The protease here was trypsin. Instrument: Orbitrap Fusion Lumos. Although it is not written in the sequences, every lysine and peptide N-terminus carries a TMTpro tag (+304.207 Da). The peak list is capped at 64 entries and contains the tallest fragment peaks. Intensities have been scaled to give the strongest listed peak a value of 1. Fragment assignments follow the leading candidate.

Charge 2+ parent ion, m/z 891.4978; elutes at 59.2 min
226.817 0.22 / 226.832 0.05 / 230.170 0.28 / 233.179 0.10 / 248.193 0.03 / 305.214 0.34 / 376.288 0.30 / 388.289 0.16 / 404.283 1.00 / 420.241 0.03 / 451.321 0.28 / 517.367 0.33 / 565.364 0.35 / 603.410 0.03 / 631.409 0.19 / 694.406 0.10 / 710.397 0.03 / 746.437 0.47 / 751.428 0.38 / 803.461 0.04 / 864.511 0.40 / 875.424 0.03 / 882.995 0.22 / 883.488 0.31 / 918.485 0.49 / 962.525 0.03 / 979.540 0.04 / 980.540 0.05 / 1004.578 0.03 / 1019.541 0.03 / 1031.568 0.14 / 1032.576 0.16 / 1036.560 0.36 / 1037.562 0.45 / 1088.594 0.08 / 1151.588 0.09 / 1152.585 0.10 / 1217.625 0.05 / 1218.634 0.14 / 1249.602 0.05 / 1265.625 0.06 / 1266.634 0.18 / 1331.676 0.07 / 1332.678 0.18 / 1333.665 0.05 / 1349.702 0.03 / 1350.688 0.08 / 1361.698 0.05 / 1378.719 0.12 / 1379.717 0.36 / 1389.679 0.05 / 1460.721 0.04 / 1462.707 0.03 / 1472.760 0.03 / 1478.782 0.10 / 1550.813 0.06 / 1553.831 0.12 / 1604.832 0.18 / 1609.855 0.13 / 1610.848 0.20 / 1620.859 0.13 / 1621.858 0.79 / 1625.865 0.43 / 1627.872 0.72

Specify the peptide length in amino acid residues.
Residue count: 11.

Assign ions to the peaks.
451.32	y1
565.36	y2
694.41	y3
751.43	y4
864.51	y5
979.54	y6
1036.56	y7
1151.59	y8
1265.63	y9
1378.72	y10
404.28	b1
517.37	b2
631.41	b3
746.44	b4
803.46	b5
918.49	b6
1031.57	b7
1088.59	b8
1217.63	b9
1331.68	b10
1019.54	y7-NH3
1361.70	y10-NH3
376.29	a1
603.41	a3
305.21	tag ion
980.54	y6 isotope
1032.58	b7 isotope
1037.56	y7 isotope
1152.59	y8 isotope

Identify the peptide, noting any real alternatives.
VLNN[Deamidated]GDLGENK (prob. 99%)

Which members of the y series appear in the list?
y1, y2, y3, y4, y5, y6, y7, y8, y9 and y10.

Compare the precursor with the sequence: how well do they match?
The theoretical m/z is 891.4981, which gives an error of -0.3 ppm.

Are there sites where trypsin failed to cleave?
There are none.

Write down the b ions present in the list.
b1, b2, b3, b4, b5, b6, b7, b8, b9 and b10.